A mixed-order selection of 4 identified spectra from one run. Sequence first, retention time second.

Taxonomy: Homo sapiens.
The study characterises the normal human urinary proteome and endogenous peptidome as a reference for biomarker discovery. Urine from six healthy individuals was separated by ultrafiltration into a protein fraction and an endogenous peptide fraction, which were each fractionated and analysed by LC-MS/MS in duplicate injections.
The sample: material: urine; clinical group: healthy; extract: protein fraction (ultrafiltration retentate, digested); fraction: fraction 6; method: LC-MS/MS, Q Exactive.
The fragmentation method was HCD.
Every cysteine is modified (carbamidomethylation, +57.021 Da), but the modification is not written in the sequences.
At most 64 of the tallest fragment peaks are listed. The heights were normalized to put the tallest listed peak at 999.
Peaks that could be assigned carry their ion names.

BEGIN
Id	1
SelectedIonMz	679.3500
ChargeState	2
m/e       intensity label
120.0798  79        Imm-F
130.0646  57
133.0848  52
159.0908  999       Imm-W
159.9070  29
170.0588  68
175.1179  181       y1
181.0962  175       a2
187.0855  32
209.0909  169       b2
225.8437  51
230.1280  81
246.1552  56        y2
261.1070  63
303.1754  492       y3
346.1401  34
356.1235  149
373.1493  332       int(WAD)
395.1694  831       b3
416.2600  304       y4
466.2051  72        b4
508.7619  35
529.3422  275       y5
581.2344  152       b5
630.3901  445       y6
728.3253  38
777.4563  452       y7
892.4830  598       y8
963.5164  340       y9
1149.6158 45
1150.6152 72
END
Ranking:
* [-17.0265]-QPWADFTLLGAR - 99%
RT (min): 52.6

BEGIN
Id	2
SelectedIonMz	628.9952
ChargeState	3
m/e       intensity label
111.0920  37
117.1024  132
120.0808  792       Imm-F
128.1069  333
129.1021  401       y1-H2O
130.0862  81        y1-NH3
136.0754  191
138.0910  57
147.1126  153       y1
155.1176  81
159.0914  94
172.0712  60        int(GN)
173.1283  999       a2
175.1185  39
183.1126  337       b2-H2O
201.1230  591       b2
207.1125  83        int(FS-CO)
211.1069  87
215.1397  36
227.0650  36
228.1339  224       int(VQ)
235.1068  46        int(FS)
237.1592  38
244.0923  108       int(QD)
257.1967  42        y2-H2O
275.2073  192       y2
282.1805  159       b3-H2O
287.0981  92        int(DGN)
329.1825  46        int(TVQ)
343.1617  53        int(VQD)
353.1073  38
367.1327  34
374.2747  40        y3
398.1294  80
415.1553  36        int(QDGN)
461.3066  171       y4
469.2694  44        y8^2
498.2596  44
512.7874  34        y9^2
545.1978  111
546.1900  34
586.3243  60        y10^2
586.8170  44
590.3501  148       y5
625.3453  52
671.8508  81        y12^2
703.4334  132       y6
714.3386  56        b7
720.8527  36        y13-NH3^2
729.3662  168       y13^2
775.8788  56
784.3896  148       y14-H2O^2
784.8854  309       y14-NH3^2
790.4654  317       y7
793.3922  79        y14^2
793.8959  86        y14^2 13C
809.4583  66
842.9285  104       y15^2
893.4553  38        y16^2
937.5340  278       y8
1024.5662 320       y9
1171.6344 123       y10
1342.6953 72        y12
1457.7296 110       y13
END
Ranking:
* VTVQDGNFSFSLESVKK - 99%
RT (min): 34.4

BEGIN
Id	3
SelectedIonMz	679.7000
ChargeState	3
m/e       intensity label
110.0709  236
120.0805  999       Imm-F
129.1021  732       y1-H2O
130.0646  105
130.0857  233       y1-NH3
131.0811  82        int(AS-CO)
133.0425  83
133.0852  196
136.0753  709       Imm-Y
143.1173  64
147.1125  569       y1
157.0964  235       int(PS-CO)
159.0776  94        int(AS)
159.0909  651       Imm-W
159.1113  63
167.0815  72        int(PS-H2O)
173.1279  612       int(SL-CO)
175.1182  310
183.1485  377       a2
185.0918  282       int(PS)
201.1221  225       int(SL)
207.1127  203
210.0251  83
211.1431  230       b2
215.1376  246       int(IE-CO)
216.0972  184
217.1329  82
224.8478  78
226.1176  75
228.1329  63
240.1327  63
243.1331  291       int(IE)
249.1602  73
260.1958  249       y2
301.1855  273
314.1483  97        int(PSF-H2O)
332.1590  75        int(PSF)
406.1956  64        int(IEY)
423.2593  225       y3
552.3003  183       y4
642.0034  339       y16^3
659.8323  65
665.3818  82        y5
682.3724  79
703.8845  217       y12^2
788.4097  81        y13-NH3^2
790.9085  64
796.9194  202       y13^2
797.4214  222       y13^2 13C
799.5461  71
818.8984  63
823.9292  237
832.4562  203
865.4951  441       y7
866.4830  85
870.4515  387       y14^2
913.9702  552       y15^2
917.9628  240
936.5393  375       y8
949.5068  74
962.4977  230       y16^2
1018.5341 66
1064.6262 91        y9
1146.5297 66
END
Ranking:
* LPSFWNNNKASLIEYIK - 99%
RT (min): 42.6

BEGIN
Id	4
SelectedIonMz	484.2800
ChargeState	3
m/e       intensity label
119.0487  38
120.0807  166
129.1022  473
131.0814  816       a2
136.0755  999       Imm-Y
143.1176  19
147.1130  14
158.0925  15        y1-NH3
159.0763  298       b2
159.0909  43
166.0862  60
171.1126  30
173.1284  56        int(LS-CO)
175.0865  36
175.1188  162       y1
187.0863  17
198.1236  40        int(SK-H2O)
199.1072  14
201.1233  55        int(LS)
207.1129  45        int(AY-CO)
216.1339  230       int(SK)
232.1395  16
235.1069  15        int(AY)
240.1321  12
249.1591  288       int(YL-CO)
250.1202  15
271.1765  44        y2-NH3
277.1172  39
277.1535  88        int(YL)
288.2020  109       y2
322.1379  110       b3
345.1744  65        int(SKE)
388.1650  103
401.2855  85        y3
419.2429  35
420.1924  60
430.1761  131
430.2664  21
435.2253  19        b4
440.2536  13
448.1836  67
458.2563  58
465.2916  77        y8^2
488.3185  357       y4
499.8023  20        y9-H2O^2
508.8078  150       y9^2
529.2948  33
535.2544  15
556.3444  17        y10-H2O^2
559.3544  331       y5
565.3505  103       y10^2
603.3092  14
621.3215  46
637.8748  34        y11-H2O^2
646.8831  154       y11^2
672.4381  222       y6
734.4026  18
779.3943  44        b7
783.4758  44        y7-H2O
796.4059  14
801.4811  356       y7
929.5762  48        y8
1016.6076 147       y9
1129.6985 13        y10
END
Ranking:
* SAYLSKELASLLR - 99%
RT (min): 42.1